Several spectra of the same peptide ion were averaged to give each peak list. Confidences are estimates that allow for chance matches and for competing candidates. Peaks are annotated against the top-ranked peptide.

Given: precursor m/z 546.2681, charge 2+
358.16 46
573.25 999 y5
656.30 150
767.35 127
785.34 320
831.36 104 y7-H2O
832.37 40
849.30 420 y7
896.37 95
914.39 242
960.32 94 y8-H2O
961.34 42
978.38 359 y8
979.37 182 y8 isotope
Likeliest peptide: IEEM[Oxidation]PLESK, 0.90
Mods: oxidation on M4
Formula: C46H78N10O18S
Monoisotopic mass: 1090.5216 Da
Residues the ladder does not order: E3-M4, P5-K9

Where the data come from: In terms of species, the sample is from Zea mays. Fragmentation method: HCD. Low-resolution MS/MS; allow 0.5 m/z on fragment masses.